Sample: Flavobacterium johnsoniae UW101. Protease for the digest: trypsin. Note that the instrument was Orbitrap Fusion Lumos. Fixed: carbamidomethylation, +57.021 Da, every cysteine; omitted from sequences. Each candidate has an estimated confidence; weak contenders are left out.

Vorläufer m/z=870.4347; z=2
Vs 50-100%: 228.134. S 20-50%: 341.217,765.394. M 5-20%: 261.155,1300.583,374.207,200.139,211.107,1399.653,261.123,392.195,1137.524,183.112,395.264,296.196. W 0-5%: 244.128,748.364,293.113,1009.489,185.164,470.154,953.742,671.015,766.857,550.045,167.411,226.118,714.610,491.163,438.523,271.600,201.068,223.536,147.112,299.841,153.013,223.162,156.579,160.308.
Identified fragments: y1 = 147.112; y2 = 261.155; y3 = 392.195; y6 = 765.394; y9 = 1137.524; y10 = 1300.583; y11 = 1399.653; b2 = 228.134; b3 = 341.217; y2-NH3 = 244.128; y6-NH3 = 748.364; b2-NH3 = 211.107; a2 = 200.139; int(PY) = 261.123; int(YE) = 293.113; int(PYL) = 374.207
Shortlist:
  LNIVYENEPYLMNK (firm)
Mods: none | Chemical formula: C79H122N18O24S | Precursor mass error: -3.0 ppm | Matched intensity: 75% | Bond coverage: 8 of 13 | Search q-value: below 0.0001 | Protein: AsmA family protein (Fjoh_1548, A5FJN3) | Position in protein: 208-221 | Precursor neutral mass: 1738.855 Da | Order not fixed by the main ion series: L1-N2, E6-E8, P9-L11